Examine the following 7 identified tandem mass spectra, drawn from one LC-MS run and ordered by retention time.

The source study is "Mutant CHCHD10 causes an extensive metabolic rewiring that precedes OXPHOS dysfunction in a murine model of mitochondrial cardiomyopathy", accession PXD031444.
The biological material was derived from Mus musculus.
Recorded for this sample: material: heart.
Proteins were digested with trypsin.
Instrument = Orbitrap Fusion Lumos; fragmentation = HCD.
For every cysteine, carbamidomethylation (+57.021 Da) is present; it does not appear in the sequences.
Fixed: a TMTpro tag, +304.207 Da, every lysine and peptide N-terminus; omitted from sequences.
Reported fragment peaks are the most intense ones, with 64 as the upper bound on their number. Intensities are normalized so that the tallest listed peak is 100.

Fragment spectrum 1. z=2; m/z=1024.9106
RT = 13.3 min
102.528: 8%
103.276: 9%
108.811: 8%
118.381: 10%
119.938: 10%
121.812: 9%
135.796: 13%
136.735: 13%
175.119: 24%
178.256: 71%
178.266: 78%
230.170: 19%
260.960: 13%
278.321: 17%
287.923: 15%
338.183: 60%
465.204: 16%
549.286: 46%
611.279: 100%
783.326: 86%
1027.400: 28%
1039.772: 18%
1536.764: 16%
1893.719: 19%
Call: EDENDDEDGDSGEYR
Chance of being right: 90%
Labelled peaks: {"y(1)": 175.12, "y(2)": 338.18, "y(5)": 611.28, "y(7)": 783.33, "y(9)": 1027.40, "b(2)": 549.29}

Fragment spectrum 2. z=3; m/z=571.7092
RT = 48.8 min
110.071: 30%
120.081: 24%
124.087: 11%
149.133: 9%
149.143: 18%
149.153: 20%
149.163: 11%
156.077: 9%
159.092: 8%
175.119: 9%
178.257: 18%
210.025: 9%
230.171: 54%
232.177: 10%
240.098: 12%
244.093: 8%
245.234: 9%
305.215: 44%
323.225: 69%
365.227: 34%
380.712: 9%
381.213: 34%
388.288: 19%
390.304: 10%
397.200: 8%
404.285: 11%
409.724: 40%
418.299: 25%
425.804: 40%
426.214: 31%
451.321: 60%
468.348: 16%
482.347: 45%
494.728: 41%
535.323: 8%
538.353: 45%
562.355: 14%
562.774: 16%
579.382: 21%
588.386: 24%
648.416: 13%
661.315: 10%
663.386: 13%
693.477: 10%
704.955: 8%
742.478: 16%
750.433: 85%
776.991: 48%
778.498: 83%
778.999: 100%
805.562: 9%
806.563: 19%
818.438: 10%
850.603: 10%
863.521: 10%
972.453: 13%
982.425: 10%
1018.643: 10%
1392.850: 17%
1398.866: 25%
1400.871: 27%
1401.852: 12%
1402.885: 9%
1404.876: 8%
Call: LKIPDSK
Chance of being right: 99%
Labelled peaks: {"y(1)": 451.32, "y(2)": 538.35, "y(4)": 750.43, "y(5)": 863.52, "y(6)++": 648.42, "b(1)": 418.30, "b(2)": 850.60, "b(2)++": 425.80, "b(3)++": 482.35, "b(5)++": 588.39, "b(5)-H2O++": 579.38, "a(1)": 390.30, "intact tag": 305.22}

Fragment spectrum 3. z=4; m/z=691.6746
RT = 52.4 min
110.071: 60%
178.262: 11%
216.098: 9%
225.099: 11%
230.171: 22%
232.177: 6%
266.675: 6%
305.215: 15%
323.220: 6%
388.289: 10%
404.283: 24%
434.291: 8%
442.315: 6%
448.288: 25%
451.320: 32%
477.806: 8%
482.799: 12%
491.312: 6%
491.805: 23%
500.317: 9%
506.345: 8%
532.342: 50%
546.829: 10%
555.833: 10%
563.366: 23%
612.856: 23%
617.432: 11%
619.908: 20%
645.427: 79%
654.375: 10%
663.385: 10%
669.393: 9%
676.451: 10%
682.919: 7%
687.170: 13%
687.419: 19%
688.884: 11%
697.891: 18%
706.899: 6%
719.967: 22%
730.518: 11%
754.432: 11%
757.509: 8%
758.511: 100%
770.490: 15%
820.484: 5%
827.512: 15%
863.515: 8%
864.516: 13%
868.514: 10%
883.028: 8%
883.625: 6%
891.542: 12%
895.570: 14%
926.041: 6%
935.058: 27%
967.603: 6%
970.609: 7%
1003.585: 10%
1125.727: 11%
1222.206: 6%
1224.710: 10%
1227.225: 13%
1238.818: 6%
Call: VQLLHSQNTSLINQKK
Chance of being right: 99%
Labelled peaks: {"y(1)": 451.32, "y(2)": 883.63, "y(2)++": 442.32, "y(3)++": 506.35, "y(4)": 1125.73, "y(4)++": 563.37, "y(5)": 1238.82, "y(5)++": 619.91, "y(6)++": 676.45, "y(7)++": 719.97, "y(8)++": 770.49, "y(9)++": 827.51, "y(10)++": 891.54, "y(11)++": 935.06, "y(12)++": 1003.59, "y(12)+++": 669.39, "b(1)": 404.28, "b(2)": 532.34, "b(3)": 645.43, "b(4)": 758.51, "b(5)": 895.57, "b(5)++": 448.29, "b(6)++": 491.81, "b(7)++": 555.83, "b(8)": 1224.71, "b(8)++": 612.86, "b(9)++": 663.39, "b(10)++": 706.90, "y(1)-NH3": 434.29, "y(10)-NH3++": 883.03, "b(6)-H2O++": 482.80, "b(7)-H2O++": 546.83, "b(9)-H2O++": 654.38, "b(10)-H2O++": 697.89, "b(11)-H2O++": 754.43, "a(3)": 617.43, "a(4)": 730.52, "prec-H2O++++": 687.17, "prec-NH3++++": 687.42, "internal-SQ": 216.10, "internal-HS": 225.10, "immonium H": 110.07, "intact tag": 305.22}

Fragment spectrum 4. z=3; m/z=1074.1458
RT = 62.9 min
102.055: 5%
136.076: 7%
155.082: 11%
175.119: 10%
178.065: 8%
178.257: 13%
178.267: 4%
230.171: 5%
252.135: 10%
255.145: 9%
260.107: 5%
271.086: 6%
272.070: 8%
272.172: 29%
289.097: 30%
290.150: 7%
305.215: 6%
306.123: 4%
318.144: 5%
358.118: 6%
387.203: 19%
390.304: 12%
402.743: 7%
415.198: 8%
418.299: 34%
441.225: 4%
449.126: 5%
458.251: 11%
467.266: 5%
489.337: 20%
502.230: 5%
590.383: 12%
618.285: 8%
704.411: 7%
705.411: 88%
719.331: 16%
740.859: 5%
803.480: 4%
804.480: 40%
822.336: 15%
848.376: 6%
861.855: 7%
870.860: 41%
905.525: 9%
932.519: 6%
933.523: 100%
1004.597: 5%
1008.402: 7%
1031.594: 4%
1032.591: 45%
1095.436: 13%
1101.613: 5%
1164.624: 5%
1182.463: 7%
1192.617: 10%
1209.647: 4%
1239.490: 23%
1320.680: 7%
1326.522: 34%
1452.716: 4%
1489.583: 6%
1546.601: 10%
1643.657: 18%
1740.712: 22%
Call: IATDVEVCQCPPGYSGSSCETCWPR
Chance of being right: 99%
Labelled peaks: {"y(1)": 175.12, "y(2)": 272.17, "y(3)": 458.25, "y(4)": 618.29, "y(5)": 719.33, "y(6)": 848.38, "y(7)": 1008.40, "y(8)": 1095.44, "y(9)": 1182.46, "y(10)": 1239.49, "y(11)": 1326.52, "y(12)": 1489.58, "y(13)": 1546.60, "y(14)": 1643.66, "y(14)++": 822.34, "y(15)": 1740.71, "y(15)++": 870.86, "b(1)": 418.30, "b(2)": 489.34, "b(3)": 590.38, "b(4)": 705.41, "b(5)": 804.48, "b(6)": 933.52, "b(7)": 1032.59, "b(8)": 1192.62, "b(9)": 1320.68, "y(2)-NH3": 255.15, "y(3)-NH3": 441.23, "y(15)-H2O++": 861.86, "a(1)": 390.30, "a(6)": 905.53, "a(7)": 1004.60, "a(8)": 1164.62, "internal-PG": 155.08, "internal-PPG": 252.14, "internal-VC": 260.11, "internal-CQ": 289.10, "internal-PGY": 318.14, "internal-PPGY": 415.20, "internal-CQC": 449.13, "internal-PPGYS": 502.23, "immonium E": 102.06, "immonium Y": 136.08, "intact tag": 305.22}

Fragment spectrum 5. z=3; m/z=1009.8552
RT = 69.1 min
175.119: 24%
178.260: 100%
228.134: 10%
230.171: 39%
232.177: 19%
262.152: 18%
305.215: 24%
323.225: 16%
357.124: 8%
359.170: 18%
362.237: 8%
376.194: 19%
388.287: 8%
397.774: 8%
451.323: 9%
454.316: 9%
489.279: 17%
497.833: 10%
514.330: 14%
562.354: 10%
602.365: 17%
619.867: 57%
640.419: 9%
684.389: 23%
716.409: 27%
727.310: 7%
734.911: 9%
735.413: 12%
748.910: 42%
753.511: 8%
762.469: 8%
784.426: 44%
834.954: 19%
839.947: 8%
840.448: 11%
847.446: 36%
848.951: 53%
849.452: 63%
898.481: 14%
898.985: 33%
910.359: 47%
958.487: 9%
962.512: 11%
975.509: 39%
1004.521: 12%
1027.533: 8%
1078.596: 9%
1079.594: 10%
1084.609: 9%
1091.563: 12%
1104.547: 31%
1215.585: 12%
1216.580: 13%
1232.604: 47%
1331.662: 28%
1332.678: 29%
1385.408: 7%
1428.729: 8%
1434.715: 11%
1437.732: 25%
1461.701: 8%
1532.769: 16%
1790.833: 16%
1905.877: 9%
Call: GKLSEDEEAEVQEQMNLLNSR
Chance of being right: 99%
Labelled peaks: {"y(1)": 175.12, "y(2)": 262.15, "y(3)": 376.19, "y(4)": 489.28, "y(5)": 602.37, "y(6)": 716.41, "y(7)": 847.45, "y(8)": 975.51, "y(9)": 1104.55, "y(10)": 1232.60, "y(11)": 1331.66, "b(1)": 362.24, "b(2)++": 397.77, "b(3)++": 454.32, "b(4)++": 497.83, "b(5)++": 562.35, "b(6)++": 619.87, "b(7)++": 684.39, "b(8)++": 748.91, "b(9)++": 784.43, "b(10)++": 848.95, "b(11)++": 898.48, "b(12)++": 962.51, "y(3)-NH3": 359.17, "y(8)-NH3": 958.49, "y(10)-NH3": 1215.59, "b(10)-H2O++": 839.95, "internal-VQ": 228.13, "internal-KLSE": 762.47, "intact tag": 305.22, "b(10)-H2O++ 13C": 840.45, "b(10)++ 13C": 849.45, "y(10)-NH3 13C": 1216.58}

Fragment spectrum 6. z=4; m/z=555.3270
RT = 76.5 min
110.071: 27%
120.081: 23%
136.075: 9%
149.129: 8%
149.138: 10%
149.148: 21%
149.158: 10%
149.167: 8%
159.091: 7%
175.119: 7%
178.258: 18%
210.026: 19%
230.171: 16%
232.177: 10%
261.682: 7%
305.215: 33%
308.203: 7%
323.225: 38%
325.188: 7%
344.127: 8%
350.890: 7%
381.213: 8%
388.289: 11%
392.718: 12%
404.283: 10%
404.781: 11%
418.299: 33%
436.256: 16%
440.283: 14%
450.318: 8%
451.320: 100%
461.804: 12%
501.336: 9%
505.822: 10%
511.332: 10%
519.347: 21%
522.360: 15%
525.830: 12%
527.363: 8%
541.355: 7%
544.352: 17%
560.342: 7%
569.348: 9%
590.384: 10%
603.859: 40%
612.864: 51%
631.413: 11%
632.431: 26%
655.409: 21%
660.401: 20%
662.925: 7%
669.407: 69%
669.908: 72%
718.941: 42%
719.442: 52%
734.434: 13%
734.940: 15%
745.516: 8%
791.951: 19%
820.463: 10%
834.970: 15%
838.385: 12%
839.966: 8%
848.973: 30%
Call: ITLLWRPPADDGGAK
Chance of being right: 99%
Labelled peaks: {"y(1)": 451.32, "y(2)": 522.36, "y(2)++": 261.68, "b(1)": 418.30, "b(2)": 519.35, "b(3)": 632.43, "b(4)": 745.52, "b(6)++": 544.35, "b(10)++": 734.43, "b(11)++": 791.95, "b(12)++": 820.46, "b(13)++": 848.97, "b(2)-H2O": 501.34, "b(13)-H2O++": 839.97, "immonium W": 159.09, "intact tag": 305.22, "b(10)++ 13C": 734.94}

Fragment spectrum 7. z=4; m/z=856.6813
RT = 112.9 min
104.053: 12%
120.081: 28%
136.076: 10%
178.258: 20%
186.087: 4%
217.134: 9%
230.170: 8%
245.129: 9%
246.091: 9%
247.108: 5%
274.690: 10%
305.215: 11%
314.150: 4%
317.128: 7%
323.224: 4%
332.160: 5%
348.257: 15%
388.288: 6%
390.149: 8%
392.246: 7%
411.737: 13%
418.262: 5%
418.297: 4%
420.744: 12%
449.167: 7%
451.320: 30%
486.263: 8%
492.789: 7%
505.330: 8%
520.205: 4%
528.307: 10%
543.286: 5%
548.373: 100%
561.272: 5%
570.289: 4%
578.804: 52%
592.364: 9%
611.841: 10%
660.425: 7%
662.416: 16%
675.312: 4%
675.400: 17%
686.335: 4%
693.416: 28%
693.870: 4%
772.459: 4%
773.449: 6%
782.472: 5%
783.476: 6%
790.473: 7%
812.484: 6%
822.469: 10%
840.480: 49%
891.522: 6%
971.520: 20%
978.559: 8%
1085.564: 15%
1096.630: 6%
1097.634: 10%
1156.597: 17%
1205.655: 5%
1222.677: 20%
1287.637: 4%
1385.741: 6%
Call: SLSTFMNAMTASDYTIYPFSTQNPK
Chance of being right: 99%
Labelled peaks: {"y(1)": 451.32, "y(2)": 548.37, "y(2)++": 274.69, "y(3)": 662.42, "y(4)": 790.47, "y(5)": 891.52, "y(6)": 978.56, "y(8)": 1222.68, "y(8)++": 611.84, "y(9)": 1385.74, "b(1)": 392.25, "b(2)": 505.33, "b(3)": 592.36, "b(4)": 693.42, "b(5)": 840.48, "b(6)": 971.52, "b(7)": 1085.56, "b(8)": 1156.60, "b(9)": 1287.64, "y(4)-NH3": 773.45, "y(8)-NH3": 1205.66, "b(4)-H2O": 675.40, "b(5)-H2O": 822.47, "a(5)": 812.48, "internal-NA": 186.09, "internal-PF-CO": 217.13, "internal-PF": 245.13, "internal-MN": 246.09, "internal-PFS-H2O": 314.15, "internal-MNA": 317.13, "internal-PFS": 332.16, "internal-PFSTQN": 675.31, "immonium M": 104.05, "immonium F": 120.08, "immonium Y": 136.08, "intact tag": 305.22}